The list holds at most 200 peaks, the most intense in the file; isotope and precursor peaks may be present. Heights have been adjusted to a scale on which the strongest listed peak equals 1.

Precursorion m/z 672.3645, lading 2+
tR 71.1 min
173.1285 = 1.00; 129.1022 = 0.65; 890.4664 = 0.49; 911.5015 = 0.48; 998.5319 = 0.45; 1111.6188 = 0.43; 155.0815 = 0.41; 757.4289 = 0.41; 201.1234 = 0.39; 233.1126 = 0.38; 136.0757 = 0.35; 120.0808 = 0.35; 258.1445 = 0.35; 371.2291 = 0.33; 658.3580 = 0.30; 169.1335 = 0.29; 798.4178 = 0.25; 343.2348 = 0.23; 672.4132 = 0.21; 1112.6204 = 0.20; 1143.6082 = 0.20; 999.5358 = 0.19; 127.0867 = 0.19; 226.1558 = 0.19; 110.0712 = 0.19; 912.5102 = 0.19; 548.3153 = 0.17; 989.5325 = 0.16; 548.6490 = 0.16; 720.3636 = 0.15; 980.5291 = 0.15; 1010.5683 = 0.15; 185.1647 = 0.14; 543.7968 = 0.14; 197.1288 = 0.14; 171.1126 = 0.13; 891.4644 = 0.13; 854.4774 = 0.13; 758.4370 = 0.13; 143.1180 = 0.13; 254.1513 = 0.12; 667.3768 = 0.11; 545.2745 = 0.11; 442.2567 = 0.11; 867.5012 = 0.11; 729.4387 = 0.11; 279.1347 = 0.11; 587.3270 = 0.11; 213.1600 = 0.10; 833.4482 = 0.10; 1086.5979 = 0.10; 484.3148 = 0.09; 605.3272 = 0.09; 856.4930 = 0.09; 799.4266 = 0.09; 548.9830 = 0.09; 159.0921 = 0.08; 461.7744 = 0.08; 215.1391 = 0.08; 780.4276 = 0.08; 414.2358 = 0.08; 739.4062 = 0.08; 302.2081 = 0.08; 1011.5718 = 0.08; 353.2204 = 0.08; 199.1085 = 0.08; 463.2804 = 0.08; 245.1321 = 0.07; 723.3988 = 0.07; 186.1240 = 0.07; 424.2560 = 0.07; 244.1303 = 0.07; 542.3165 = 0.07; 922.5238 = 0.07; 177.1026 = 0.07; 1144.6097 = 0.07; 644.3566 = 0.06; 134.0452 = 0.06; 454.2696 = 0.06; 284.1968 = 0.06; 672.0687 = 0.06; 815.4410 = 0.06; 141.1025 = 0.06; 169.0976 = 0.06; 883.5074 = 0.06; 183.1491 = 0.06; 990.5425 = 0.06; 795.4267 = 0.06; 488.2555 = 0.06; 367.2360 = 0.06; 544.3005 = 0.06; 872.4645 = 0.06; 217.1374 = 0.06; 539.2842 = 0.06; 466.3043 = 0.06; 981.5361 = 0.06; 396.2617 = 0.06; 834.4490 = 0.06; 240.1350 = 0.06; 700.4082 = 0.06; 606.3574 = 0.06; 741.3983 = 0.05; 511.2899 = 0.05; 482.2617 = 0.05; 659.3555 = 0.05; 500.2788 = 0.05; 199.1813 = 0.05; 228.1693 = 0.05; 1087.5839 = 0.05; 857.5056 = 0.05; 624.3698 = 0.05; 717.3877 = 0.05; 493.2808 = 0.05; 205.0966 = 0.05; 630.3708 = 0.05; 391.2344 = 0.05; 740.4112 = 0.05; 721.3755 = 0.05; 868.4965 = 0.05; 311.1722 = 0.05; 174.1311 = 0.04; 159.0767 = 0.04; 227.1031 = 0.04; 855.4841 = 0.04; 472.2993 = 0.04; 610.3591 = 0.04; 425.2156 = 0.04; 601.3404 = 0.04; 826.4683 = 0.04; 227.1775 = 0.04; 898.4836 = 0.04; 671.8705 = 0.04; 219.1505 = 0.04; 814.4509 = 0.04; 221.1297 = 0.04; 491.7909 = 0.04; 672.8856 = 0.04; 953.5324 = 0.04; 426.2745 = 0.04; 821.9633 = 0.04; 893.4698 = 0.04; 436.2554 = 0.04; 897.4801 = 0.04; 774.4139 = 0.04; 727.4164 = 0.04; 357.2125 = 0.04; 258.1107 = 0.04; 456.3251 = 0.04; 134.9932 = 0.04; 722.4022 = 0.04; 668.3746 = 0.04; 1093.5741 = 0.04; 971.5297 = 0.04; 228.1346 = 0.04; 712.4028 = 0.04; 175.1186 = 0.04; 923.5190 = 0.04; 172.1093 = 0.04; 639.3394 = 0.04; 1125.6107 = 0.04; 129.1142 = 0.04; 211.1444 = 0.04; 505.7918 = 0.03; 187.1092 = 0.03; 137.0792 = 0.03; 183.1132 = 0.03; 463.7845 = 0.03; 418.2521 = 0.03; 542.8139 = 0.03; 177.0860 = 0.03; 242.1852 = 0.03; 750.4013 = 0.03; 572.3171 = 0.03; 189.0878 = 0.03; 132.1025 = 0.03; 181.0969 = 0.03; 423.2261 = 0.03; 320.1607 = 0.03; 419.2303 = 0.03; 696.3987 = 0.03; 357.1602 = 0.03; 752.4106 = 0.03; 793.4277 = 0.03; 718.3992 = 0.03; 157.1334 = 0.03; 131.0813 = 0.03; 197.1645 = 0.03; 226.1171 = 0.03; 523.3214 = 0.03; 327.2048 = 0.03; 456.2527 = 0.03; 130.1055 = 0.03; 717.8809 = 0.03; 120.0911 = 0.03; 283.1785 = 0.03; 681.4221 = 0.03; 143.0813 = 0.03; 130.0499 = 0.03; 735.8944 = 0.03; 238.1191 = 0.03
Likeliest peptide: SLGPVGLDKMLVD (0.99)
Molecular formula: C59H102N14O19S | Precursor mass error: -1.6 ppm | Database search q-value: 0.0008 | Observed mass: 1342.714 Da
Interpreted peaks:
a2	173.1285
y8	890.4664
b10	998.5319
b11	1111.6188
b2	201.1234
y2	233.1126
b3	258.1445
b11 M+1	1112.6204
y11	1143.6082
b10 M+1	999.5358
y9	989.5325
y6	720.3636
b10-H2O	980.5291
y10²⁺	543.7968
y8 M+1	891.4644
int(GPV)	254.1513
b9	867.5012
y5-H2O	587.3270
y7	833.4482
y10	1086.5979
y5	605.3272
int(GLDK)	414.2358
b8	739.4062
y11 M+1	1144.6097
y1	134.0452
b5	454.2696
y7-H2O	815.4410
y9 M+1	990.5425
int(LDKM)	488.2555
int(LGPV)	367.2360
y10²⁺ M+1	544.3005
y8-H2O	872.4645
b10-H2O M+1	981.5361
y7 M+1	834.4490
b3-H2O	240.1350
b7-H2O	606.3574
b6	511.2899
int(PVGLD)	482.2617
b7	624.3698
b6-H2O	493.2808
b8 M+1	740.4112
int(GPVG)	311.1722
a2 M+1	174.1311
int(KMLV)	472.2993
int(PVGLDK)	610.3591
a5	426.2745
b5-H2O	436.2554
int(LDK)	357.2125
y9-H2O	971.5297
y11-H2O	1125.6107
b2-H2O	183.1132
y11²⁺	572.3171

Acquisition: Organisms in this study: Escherichia coli and Homo sapiens. Experimental condition: strain: A549; material: cells. Protease digestion: not performed. Mass spectrometer: Orbitrap Exploris 480. Fragmentation method: HCD.